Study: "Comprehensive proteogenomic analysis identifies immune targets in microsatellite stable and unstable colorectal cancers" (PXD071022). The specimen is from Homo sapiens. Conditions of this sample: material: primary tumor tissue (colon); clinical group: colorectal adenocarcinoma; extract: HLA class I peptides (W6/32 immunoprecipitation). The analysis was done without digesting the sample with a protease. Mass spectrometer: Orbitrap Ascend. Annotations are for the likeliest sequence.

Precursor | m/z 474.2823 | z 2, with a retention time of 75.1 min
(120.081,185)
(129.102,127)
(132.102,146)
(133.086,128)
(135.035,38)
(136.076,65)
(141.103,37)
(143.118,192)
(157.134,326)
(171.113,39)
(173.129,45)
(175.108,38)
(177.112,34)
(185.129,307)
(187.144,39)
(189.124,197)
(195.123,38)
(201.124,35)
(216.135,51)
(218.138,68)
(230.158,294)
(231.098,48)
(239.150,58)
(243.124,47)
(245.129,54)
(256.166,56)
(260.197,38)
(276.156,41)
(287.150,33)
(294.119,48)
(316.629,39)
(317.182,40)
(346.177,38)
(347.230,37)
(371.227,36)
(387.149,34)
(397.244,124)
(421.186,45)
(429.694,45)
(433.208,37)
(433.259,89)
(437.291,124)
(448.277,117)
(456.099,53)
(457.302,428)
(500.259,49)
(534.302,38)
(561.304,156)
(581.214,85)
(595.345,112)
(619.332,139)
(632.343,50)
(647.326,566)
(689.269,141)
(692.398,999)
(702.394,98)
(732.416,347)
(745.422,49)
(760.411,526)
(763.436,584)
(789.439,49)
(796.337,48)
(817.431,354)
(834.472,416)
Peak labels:
132.102  y1
260.197  y2
347.230  y3
448.277  y4
595.345  y5
692.398  y6
763.436  y7
834.472  y8
185.129  b2
256.166  b3
745.422  y7-H2O
157.134  a2
216.135  int. SK
245.129  int. PF
317.182  int. TSK
346.177  int. PFT
433.208  int. PFTS
561.304  int. PFTSK
120.081  Imm-F
Possible peptides:
1. IAAPFTSKL | 99%
Mods: none; Chemical formula: C45H74N10O12; Share of listed intensity explained: 42%; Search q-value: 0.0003; Organism: Homo sapiens; Residues whose order the peaks leave open: none